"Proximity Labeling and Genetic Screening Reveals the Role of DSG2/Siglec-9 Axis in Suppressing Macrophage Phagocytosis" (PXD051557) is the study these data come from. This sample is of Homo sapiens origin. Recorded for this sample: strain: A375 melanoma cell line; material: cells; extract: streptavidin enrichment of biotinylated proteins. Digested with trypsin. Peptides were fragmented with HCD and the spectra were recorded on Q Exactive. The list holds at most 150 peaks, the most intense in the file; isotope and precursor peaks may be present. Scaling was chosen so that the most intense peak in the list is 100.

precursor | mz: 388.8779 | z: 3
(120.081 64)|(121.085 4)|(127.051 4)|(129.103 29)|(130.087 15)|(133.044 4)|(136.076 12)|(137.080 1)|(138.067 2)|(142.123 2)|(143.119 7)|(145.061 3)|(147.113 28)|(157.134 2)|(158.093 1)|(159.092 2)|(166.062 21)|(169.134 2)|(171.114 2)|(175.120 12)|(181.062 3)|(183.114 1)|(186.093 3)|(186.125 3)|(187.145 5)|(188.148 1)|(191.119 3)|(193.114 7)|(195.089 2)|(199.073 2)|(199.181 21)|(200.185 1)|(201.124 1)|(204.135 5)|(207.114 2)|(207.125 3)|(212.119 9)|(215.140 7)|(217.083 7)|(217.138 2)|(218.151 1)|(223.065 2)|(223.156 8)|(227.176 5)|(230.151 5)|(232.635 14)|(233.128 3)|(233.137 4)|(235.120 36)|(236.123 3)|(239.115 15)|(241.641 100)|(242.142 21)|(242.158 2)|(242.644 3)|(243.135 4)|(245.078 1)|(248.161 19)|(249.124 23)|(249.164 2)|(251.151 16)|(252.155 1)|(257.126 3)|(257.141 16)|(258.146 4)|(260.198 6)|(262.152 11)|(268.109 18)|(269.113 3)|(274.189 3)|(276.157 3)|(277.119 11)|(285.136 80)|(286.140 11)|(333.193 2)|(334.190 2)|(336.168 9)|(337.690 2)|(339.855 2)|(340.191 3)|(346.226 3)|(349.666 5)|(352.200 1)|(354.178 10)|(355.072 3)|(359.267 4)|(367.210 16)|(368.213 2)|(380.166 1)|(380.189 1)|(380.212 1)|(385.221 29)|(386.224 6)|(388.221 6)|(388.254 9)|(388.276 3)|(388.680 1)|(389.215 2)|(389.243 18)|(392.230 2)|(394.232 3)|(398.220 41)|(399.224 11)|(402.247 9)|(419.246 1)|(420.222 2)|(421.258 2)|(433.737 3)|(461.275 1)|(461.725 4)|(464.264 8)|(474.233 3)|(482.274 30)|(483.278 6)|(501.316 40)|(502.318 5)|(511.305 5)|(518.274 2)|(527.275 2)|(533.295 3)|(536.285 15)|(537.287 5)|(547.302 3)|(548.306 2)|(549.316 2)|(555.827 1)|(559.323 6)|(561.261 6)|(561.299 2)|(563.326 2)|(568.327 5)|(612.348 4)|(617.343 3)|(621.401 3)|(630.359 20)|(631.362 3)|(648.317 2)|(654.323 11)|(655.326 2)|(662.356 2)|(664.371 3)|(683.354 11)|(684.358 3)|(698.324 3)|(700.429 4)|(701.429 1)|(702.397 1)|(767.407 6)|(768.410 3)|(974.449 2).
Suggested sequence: FHLLGDPHTK (confidence 0.99)
Modifications: none | Chemical formula: C54H81N15O14 | Calculated monoisotopic mass: 1163.6087 Da | Error: +2.7 ppm | Explained intensity: 62% | Backbone bonds with an ion: 9 of 9 | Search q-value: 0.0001 | From protein: Sialic acid-binding Ig-like lectin 9 (SIGLEC9, Q9Y336) | Residues: 91-100 | Stretches of unproven order: none
What each peak is:
147.113 → y1
248.161 → y2
385.221 → y3
193.114 → y3^2
482.274 → y4
241.641 → y4^2
654.323 → y6
767.407 → y7
339.855 → y9^3
285.136 → b2
398.220 → b3
511.305 → b4
568.327 → b5
683.354 → b6
129.103 → y1-H2O
130.087 → y1-NH3
230.151 → y2-H2O
367.210 → y3-H2O
464.264 → y4-H2O
232.635 → y4-H2O^2
233.128 → y4-NH3^2
380.212 → b3-H2O
257.141 → a2
143.119 → internal-LG-CO
171.114 → internal-LG
199.181 → internal-LL-CO
207.125 → internal-PH-CO
223.156 → internal-HL-CO
227.176 → internal-LL
235.120 → internal-PH
239.115 → internal-HT
251.151 → internal-HL
286.140 → internal-LGD
336.168 → internal-PHT
399.224 → internal-LLGD
421.258 → internal-HLLG
120.081 → immonium F
121.085 → immonium F isotope
200.185 → internal-LL-CO isotope
233.137 → y4-H2O^2 isotope
236.123 → internal-PH isotope
242.142 → y4^2 isotope
242.644 → y4^2 2nd isotope
249.164 → y2 isotope
252.155 → internal-HL isotope
258.146 → a2 isotope
368.213 → y3-H2O isotope
386.224 → y3 isotope
483.278 → y4 isotope
655.326 → y6 isotope
684.358 → b6 isotope
768.410 → y7 isotope